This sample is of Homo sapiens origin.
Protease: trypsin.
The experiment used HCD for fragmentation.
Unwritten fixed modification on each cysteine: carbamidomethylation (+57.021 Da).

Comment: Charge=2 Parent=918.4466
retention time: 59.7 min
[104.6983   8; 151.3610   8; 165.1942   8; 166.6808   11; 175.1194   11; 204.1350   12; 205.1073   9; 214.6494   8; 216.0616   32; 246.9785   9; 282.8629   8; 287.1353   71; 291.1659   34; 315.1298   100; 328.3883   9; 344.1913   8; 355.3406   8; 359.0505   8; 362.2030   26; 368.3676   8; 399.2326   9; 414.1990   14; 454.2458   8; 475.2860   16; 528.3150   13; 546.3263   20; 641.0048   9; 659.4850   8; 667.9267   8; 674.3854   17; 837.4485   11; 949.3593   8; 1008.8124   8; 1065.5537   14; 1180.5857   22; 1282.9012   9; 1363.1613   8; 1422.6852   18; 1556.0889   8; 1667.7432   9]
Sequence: [+43.0058]-GDVVNQDDLYQALASGK (confidence 0.99)
Modifications: carbamylation on the N-terminus | Chemical formula: C77H122N22O30 | Calculated monoisotopic mass: 1834.8697 Da | From protein: Glyoxylate reductase/hydroxypyruvate reductase (GRHPR, Q9UBQ7) | Neutral mass: 1834.879 Da | Stretches of unproven order: G1-D2, N5-Q6, D8-L9, G16-K17
Assigned peaks:
[104.6983   8 "n/a"; 151.3610   8 "n/a"; 165.1942   8 "n/a"; 166.6808   11 "n/a"; 175.1194   11 "n/a"; 204.1350   12 "y2"; 205.1073   9 "n/a"; 214.6494   8 "n/a"; 216.0616   32 "b2"; 246.9785   9 "n/a"; 282.8629   8 "n/a"; 287.1353   71 "a3"; 291.1659   34 "y3"; 315.1298   100 "b3"; 328.3883   9 "n/a"; 344.1913   8 "y4-H2O"; 355.3406   8 "n/a"; 359.0505   8 "n/a"; 362.2030   26 "y4"; 368.3676   8 "n/a"; 399.2326   9 "n/a"; 414.1990   14 "b4"; 454.2458   8 "n/a"; 475.2860   16 "y5"; 528.3150   13 "y6-H2O"; 546.3263   20 "y6"; 641.0048   9 "n/a"; 659.4850   8 "n/a"; 667.9267   8 "n/a"; 674.3854   17 "y7"; 837.4485   11 "y8"; 949.3593   8 "n/a"; 1008.8124   8 "n/a"; 1065.5537   14 "y10"; 1180.5857   22 "y11"; 1282.9012   9 "n/a"; 1363.1613   8 "n/a"; 1422.6852   18 "y13"; 1556.0889   8 "n/a"; 1667.7432   9 "n/a"]